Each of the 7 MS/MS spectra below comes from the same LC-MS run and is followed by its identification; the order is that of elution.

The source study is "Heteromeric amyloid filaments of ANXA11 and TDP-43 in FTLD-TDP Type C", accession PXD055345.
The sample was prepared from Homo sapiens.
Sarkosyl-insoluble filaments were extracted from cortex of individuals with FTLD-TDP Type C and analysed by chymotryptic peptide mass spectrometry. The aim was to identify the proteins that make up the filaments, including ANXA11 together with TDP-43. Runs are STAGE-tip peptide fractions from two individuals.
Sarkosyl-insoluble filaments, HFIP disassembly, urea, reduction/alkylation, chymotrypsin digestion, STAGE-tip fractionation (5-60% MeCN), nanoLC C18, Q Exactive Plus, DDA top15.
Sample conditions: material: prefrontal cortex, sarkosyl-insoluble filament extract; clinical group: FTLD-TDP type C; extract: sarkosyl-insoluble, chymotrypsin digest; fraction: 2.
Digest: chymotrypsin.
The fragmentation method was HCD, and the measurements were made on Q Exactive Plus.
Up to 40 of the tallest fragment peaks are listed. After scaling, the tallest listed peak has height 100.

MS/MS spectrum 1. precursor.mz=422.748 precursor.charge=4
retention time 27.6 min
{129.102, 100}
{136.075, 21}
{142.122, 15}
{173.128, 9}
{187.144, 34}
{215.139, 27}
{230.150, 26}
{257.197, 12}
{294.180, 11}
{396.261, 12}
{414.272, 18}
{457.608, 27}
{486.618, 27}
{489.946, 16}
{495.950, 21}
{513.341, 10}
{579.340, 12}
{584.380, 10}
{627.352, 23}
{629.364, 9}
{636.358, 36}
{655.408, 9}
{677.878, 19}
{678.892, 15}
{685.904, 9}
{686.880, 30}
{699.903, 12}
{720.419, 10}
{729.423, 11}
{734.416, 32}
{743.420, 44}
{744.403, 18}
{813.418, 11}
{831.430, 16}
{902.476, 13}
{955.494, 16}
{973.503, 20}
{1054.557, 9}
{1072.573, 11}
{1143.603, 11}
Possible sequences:
  ITKAVAASKERSGVSLA [high, 90%]
Observed mass: 1686.963 Da
Peaks accounted for: 743.420 = b15^2, 187.144 = a2, 734.416 = b15-H2O^2, 215.139 = b2, 495.950 = b15^3, 414.272 = b4, 699.903 = b14^2, 396.261 = b4-H2O, 513.341 = b5, 584.380 = b6, 655.408 = b7

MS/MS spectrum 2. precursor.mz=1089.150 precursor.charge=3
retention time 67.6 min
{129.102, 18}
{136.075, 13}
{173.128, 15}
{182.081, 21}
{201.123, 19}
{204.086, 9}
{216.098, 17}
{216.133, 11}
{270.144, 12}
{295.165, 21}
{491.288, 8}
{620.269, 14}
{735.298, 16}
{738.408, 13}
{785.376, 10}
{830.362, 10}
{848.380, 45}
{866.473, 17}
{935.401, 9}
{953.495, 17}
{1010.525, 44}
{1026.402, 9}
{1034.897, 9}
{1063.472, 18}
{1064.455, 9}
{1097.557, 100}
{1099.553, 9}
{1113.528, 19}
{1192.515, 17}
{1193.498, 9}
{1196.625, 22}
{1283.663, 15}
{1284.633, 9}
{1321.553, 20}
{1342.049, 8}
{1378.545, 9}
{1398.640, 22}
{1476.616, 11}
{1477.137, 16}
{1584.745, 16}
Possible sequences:
  SKGTMDDISQEEGSSQGEDSVSGSQRISSIY with an M+1 precursor [high, 95%]
Organism: Homo sapiens
Observed mass: 3264.428 Da (M+1 peak)
Peaks accounted for: 1097.557 = y10, 848.380 = b8, 1010.525 = y9, 1196.625 = y11, 182.081 = y1, 295.165 = y2, 1321.553 = b12, 201.123 = IS internal, 1063.472 = b10, 866.473 = y7, 953.495 = y8, 1192.515 = b11, 216.098 = SQ internal, 1584.745 = y15, 735.298 = b7, 1477.137 = b29-NH3^2, 173.128 = IS-CO internal, 1283.663 = y12, 620.269 = b6, 738.408 = y6, 136.075 = immonium Y, 216.133 = b2, 830.362 = b8-H2O, 1026.402 = b20-NH3^2

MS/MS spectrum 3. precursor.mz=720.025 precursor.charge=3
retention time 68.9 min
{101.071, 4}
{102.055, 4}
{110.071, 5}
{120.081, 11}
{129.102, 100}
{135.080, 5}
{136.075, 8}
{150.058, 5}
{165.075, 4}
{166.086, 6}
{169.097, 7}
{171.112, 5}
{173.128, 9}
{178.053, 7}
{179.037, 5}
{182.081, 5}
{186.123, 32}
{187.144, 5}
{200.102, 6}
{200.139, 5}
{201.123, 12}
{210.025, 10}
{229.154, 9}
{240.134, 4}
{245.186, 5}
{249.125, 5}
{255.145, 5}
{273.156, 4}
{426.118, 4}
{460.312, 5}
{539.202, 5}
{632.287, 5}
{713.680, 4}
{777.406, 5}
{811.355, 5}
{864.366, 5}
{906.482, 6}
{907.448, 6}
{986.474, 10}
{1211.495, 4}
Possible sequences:
  GKSATADQEFSKEDMAKSLL with an M+2 precursor [high, 90%]
Organism: Homo sapiens
Observed mass: 2157.053 Da (M+2 peak)
Peaks accounted for: 186.123 = b2, 120.081 = immonium F, 169.097 = b2-NH3, 245.186 = y2, 777.406 = y7, 255.145 = b3-H2O, 460.312 = y4, 101.071 = immonium Q, 102.055 = immonium E, 713.680 = p-NH3^3, 273.156 = b3

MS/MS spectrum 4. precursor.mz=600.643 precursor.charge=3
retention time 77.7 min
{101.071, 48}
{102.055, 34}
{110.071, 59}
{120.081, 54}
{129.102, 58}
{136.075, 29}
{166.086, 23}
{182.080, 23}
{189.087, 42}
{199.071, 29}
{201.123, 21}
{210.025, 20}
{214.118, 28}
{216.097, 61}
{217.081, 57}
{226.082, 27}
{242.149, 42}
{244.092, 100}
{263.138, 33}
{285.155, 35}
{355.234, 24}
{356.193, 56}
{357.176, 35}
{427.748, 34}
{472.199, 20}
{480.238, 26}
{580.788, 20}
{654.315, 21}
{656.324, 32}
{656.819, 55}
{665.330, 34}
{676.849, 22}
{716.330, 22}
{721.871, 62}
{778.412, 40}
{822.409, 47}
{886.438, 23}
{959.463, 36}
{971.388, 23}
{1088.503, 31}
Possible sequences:
  NELIQIEHGEVRSQF with an M+1 precursor [very high, 99%]
Organism: Homo sapiens
Observed mass: 1798.907 Da (M+1 peak)
Peaks accounted for: 244.092 = b2, 721.871 = y12^2, 216.097 = a2, 110.071 = immonium H, 656.819 = y11-NH3^2, 120.081 = immonium F, 101.071 = immonium Q, 822.409 = y7, 242.149 = IQ internal, 778.412 = y13^2, 959.463 = y8, 357.176 = b3, 665.330 = y11^2, 102.055 = immonium E, 656.324 = y11-H2O^2, 1088.503 = y9, 226.082 = b2-H2O, 480.238 = y8^2, 355.234 = LIQ internal, 166.086 = y1

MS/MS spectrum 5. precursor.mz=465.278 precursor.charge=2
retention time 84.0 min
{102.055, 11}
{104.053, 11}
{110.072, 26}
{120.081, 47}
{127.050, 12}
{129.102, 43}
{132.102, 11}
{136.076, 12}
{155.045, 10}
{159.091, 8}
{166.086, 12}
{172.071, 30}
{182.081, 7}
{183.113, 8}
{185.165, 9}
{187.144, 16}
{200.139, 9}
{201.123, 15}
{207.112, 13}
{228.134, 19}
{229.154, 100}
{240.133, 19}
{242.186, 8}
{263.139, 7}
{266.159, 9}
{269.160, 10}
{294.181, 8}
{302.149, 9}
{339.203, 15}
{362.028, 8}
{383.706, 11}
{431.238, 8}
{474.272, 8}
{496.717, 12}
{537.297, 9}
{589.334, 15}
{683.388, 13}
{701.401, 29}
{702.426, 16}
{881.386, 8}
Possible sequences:
  GGLLKTMPL [very high, 99%]
Organism: Homo sapiens
Observed mass: 928.541 Da
Peaks accounted for: 229.154 = y2, 701.401 = b7, 228.134 = b3, 702.426 = y6, 589.334 = y5, 683.388 = b7-H2O, 104.053 = immonium M, 132.102 = y1, 200.139 = a3, 474.272 = LKTM internal

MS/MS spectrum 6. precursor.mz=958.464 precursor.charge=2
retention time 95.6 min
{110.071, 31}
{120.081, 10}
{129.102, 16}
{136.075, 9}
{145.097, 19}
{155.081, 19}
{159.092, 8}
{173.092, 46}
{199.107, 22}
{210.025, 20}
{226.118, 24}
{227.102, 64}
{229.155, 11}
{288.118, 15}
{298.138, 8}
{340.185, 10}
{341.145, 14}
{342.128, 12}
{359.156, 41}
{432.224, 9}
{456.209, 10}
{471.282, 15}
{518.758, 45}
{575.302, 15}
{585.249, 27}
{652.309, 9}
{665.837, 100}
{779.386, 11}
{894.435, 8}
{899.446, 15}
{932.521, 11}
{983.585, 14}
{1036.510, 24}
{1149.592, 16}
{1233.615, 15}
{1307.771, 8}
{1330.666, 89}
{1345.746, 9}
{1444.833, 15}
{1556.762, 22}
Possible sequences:
  ATADPEPPLEELGYHIY with an M+1 precursor [very high, 99%]
Organism: Homo sapiens
Observed mass: 1914.913 Da (M+1 peak)
Peaks accounted for: 665.837 = y11^2, 1330.666 = y11, 227.102 = PE internal, 173.092 = b2, 359.156 = b4, 110.071 = immonium H, 585.249 = b6, 226.118 = b3-H2O, 199.107 = PE-CO internal, 1556.762 = y13, 155.081 = b2-H2O, 145.097 = a2, 1233.615 = y10, 288.118 = TAD internal, 341.145 = b4-H2O, 342.128 = DPE internal, 340.185 = PLE internal, 456.209 = b5, 432.224 = y3, 652.309 = y5, 136.075 = immonium Y, 894.435 = y7

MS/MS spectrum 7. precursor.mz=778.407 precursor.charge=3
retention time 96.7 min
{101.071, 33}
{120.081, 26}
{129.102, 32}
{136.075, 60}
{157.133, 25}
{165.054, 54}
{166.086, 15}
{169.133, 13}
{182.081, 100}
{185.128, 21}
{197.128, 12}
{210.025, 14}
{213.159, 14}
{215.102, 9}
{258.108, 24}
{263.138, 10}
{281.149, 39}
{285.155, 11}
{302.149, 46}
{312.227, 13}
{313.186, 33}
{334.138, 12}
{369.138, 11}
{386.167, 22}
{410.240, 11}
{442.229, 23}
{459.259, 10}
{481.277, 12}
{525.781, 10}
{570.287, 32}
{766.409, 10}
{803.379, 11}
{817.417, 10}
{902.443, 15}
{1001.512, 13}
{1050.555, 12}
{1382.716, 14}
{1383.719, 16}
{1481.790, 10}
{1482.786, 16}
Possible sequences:
  ALQEQPVVNAVIDDTTKEVVY with an M+2 precursor [high, 90%]
Organism: Homo sapiens
Observed mass: 2332.199 Da (M+2 peak)
Peaks accounted for: 182.081 = y1, 136.075 = immonium Y, 281.149 = y2, 101.071 = immonium Q, 313.186 = b3, 570.287 = b5, 157.133 = a2, 258.108 = QE internal, 442.229 = b4, 386.167 = QEQ internal, 185.128 = b2, 213.159 = VI internal, 169.133 = PV-CO internal, 1001.512 = y18-NH3^2, 197.128 = PV internal, 1050.555 = b10, 481.277 = PVVNA internal, 410.240 = PVVN internal, 285.155 = VNA internal, 263.138 = y2-H2O, 766.409 = b7